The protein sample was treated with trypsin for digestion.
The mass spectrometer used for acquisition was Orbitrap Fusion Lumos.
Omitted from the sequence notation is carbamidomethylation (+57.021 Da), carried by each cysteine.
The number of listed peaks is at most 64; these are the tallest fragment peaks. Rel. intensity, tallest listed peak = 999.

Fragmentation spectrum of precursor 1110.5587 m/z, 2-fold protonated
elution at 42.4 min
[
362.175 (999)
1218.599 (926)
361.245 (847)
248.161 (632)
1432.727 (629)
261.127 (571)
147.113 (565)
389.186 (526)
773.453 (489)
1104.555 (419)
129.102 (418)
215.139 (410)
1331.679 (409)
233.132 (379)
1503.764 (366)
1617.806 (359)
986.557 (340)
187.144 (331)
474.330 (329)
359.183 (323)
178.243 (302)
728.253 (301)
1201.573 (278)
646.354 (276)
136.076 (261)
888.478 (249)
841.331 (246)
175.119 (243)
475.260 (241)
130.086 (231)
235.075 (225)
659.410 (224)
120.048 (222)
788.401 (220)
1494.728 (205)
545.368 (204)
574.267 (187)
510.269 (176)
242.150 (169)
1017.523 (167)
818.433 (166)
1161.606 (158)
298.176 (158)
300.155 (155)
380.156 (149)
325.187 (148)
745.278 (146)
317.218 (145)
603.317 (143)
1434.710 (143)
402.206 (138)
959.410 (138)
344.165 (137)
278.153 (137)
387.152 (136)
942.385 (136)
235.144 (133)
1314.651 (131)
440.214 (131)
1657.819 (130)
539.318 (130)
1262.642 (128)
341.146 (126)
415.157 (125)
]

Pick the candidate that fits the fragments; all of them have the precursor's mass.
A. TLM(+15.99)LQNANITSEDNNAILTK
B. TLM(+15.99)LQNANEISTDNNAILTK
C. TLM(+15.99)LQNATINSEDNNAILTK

Answer C: TLM(+15.99)LQNATINSEDNNAILTK.

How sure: confident
Assignments:
y1-H2O: 129.102
y1-NH3: 130.086
y1: 147.113
a2: 187.144
b2: 215.139
int. LM(+15.99)-CO: 233.132
int. LQ: 242.150
y2: 248.161
int. LM(+15.99): 261.127
b3-CH4SO: 298.176
b3-H2O: 344.165
y3: 361.245
b3: 362.175
int. M(+15.99)LQ: 389.186
int. DNNA: 415.157
y4: 474.330
b4: 475.260
b5-CH4SO: 539.318
y5: 545.368
b5: 603.317
y6: 659.410
y7: 773.453
b7: 788.401
y8: 888.478
y9: 1017.523
y10: 1104.555
y11-NH3: 1201.573
y11: 1218.599
y12: 1331.679
y13: 1432.727
y14: 1503.764
y15: 1617.806